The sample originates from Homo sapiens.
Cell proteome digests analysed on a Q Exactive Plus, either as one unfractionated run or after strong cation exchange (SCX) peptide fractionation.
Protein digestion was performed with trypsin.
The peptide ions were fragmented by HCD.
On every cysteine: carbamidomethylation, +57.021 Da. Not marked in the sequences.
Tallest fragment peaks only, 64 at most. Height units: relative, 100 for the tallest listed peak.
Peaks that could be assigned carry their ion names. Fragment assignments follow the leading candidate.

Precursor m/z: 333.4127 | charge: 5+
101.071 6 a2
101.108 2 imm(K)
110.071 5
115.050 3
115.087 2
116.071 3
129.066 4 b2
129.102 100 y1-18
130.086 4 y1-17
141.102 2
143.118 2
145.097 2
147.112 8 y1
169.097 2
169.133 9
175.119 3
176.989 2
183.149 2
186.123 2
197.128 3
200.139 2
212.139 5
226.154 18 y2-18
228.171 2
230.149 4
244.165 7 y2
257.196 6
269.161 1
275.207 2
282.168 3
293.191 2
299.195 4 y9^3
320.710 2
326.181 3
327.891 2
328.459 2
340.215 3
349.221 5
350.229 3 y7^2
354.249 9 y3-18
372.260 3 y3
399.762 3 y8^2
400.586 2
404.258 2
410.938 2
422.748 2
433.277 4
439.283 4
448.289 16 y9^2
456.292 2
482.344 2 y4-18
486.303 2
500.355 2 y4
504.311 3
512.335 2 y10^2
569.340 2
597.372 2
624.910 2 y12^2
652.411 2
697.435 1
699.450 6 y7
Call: AGGTKPKKPVGAAKKPK (very strong, 99%)
Modified residues: none
Molecular formula: C75H135N23O19
Precursor mass error: -2.0 ppm
Matched intensity: 63%
Backbone bonds with an ion: 10 of 16
Source protein: Histone H1.2 (H1-2, P16403)
Location: 123-139
Organism: Homo sapiens
Order not fixed by the main ion series: A1-G2, G3-K5, P6-K7, G11-A13